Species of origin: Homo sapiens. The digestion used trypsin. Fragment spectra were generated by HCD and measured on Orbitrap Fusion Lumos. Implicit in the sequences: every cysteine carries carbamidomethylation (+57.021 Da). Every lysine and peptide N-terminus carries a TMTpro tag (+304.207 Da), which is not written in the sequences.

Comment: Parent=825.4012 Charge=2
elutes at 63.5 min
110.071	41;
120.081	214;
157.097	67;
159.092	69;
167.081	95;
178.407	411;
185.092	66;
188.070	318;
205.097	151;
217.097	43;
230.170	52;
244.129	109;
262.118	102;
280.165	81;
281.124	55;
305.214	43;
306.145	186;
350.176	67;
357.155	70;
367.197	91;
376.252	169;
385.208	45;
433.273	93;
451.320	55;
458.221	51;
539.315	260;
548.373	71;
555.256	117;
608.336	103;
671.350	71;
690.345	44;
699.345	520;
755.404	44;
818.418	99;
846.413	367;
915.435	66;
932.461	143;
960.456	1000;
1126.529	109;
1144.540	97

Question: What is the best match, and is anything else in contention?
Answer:
* AYCFNPSLSTW 99%

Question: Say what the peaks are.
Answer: 120.08: imm(F) | 157.10: int(PS-CO) | 159.09: imm(W) | 167.08: int(PS-H2O) | 185.09: int(PS) | 205.10: y1 | 262.12: int(FN) | 305.21: intact tag | 306.15: y2 | 376.25: b1 | 385.21: int(PSLS) | 539.32: b2 | 671.35: a3 | 690.35: y6 | 699.35: b3 | 818.42: a4 | 846.41: b4 | 932.46: a5 | 960.46: b5 | 1126.53: b7-H2O | 1144.54: b7